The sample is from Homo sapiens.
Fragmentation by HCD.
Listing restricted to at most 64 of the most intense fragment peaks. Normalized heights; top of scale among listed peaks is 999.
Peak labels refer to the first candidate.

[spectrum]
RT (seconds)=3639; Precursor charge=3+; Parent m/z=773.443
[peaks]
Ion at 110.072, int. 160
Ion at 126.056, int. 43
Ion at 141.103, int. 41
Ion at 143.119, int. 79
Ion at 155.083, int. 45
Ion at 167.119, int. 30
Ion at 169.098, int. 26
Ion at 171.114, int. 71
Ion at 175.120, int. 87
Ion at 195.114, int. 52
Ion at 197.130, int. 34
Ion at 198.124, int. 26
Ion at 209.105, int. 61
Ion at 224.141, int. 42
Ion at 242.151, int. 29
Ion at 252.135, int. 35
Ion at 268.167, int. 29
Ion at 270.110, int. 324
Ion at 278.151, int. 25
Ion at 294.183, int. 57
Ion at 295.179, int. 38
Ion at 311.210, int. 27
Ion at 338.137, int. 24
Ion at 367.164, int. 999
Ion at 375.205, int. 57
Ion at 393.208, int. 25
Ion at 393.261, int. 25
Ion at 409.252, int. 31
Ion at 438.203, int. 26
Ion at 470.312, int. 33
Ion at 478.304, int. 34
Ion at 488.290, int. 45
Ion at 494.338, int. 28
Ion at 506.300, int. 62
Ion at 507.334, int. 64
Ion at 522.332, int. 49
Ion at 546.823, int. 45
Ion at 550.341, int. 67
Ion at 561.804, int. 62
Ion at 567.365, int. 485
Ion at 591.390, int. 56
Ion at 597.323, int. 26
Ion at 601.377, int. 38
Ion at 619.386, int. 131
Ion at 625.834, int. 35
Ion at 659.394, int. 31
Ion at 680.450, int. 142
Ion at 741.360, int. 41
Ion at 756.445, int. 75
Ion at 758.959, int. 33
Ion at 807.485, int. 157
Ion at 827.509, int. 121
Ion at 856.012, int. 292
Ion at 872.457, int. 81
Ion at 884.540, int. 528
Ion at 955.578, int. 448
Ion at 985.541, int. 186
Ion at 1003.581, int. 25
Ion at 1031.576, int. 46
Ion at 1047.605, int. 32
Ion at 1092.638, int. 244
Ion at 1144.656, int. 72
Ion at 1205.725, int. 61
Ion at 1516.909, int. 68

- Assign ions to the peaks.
  110.07,Imm-H
141.10,int AP-CO
143.12,a(2)
155.08,int PG
167.12,int PP-CO
169.10,int AP
171.11,b(2)
175.12,y(1)
195.11,int PP
197.13,int PV
209.11,int HA
224.14,b(3)-H2O
242.15,b(3)
252.14,int PPG
270.11,int PGD
294.18,int PPV
367.16,int PPGD
470.31,y(4)
506.30,int PPPTL
522.33,int PPTLL
546.82,y(10) 2+
550.34,y(5)-NH3
567.37,y(5)
619.39,int PPPTLL
659.39,int PPTLLH
680.45,y(6)
758.96,y(14) 2+
807.49,y(15) 2+
856.01,y(16) 2+
884.54,y(8)
955.58,y(9)
1092.64,y(10)
1205.73,y(11)
1516.91,y(14)

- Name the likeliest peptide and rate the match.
  GLAPPGDPPPTLLHAGFLPPVVR
Probability: 99%

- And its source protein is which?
  Neuronal PAS domain-containing protein 1 (NPAS1, Q99742), residues 512 to 534.

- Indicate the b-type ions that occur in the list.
  b2 and b3.

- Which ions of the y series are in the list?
  y1, y4, y5, y6, y8, y9, y10, y11, y14, y15 and y16.